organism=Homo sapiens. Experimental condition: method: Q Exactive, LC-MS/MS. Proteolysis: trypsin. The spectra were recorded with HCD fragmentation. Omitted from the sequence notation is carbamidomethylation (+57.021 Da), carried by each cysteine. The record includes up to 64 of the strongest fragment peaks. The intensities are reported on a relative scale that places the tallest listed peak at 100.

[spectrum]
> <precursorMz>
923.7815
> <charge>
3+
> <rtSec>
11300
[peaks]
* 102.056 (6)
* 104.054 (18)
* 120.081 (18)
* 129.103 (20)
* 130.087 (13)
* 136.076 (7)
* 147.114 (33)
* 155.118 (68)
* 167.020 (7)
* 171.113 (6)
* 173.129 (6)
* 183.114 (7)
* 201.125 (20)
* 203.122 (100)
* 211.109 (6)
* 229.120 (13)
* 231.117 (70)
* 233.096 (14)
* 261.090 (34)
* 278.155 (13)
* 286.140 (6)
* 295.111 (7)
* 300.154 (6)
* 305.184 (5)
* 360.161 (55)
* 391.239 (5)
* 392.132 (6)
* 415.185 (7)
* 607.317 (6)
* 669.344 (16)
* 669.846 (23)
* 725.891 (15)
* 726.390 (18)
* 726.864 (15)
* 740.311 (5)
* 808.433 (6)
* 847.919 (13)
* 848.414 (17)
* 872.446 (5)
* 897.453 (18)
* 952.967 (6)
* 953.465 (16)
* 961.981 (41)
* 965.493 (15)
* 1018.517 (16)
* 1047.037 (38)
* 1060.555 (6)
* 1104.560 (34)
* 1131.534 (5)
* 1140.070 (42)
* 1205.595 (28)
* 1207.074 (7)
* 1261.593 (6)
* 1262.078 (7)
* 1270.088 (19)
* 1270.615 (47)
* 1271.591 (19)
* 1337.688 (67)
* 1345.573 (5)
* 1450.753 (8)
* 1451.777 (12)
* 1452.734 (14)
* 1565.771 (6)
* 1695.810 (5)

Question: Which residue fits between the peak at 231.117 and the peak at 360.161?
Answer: The residue mass of glutamate (E) is 129.043, which matches the gap of 129.044.

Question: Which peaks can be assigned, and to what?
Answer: 147.114 = y1; 278.155 = y2; 391.239 = y3; 607.317 = y5; 965.493 = y8; 1337.688 = y11; 669.344 = y11^2; 1450.753 = y12; 725.891 = y12^2; 1565.771 = y13; 847.919 = y14^2; 897.453 = y15^2; 961.981 = y16^2; 1018.517 = y17^2; 1047.037 = y18^2; 1104.560 = y19^2; 1140.070 = y20^2; 1205.595 = y21^2; 1270.088 = y22^2; 231.117 = b2; 360.161 = b3; 129.103 = y1-18; 130.087 = y1-17; 952.967 = y16-18^2; 953.465 = y16-17^2; 1131.534 = y20-17^2; 1261.593 = y22-17^2; 203.122 = a2; 171.113 = int(GI); 201.125 = int(EV-28); 211.109 = int(EV-18); 229.120 = int(EV); 233.096 = int(ME-28); 261.090 = int(ME); 286.140 = int(DGI); 300.154 = int(GIE); 392.132 = int(MEM); 415.185 = int(DGIE); 102.056 = imm. E; 104.054 = imm. M; 120.081 = imm. F; 669.846 = y11^2 isotope; 726.390 = y12^2 isotope; 848.414 = y14^2 isotope

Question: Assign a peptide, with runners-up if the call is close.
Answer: VMEMADGIEVEDLPQFTTRSELMK
Probability: 99%
Alternatives: -

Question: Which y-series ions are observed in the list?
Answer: y1, y2, y3, y5, y8, y11, y12, y13, y14, y15, y16, y17, y18, y19, y20, y21 and y22.

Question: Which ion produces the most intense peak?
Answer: Ion: a2. m/z: 203.122. Corresponds to the first 2 residues (VM), charge 1+, minus CO.